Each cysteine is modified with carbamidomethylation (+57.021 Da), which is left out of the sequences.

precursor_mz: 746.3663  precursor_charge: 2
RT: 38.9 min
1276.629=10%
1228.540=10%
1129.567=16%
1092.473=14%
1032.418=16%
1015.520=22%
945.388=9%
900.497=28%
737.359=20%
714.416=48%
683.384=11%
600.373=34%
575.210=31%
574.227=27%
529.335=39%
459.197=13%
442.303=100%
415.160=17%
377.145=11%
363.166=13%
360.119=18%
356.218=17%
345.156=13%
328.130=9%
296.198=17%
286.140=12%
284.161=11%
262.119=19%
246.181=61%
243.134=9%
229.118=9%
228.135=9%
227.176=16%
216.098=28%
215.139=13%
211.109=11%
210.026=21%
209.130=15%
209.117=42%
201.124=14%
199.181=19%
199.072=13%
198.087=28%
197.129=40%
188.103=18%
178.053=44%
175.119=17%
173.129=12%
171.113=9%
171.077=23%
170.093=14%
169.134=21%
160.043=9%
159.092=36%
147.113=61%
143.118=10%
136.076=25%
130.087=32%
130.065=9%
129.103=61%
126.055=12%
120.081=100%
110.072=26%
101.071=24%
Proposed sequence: QSFNDWNASPVVK
Est. probability: 0.99
Alternative assignments: n/a
Molecular formula: C67H98N18O21 | Monoisotopic mass: 1490.7154 Da | Precursor mass error: +1.8 ppm | Share of listed intensity explained: 68% | Backbone bonds with an ion: 10 of 12 | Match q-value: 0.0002
Peak annotations: a1 101.071, imm. F 120.081, y1-H2O 129.103, y1-NH3 130.087, y1 147.113, imm. W 159.092, internal PV-CO 169.134, a2 188.103, internal PV 197.129, b2-H2O 198.087, b2-NH3 199.072, b2 216.098, y2 246.181, internal FN 262.119, internal SPV 284.161, internal PVV 296.198, b3-H2O 345.156, b3 363.166, internal FND 377.145, y4 442.303, b4-H2O 459.197, y5 529.335, b5-H2O 574.227, b5-NH3 575.210, y6 600.373, y7 714.416, precursor-H2O 2+ 737.359, y8 900.497, b8-H2O 945.388, y9 1015.520, b9-H2O 1032.418, y10 1129.567, b11-H2O 1228.540, y11 1276.629

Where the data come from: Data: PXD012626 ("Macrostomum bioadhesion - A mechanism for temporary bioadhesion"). Sampled organism(s): Macrostomum lignano. Sample details: strain: DV1; material: tail tissue; extract: deglycosylated. The peptides come from proteins digested with trypsin. Instrument: Q Exactive; fragmentation: HCD.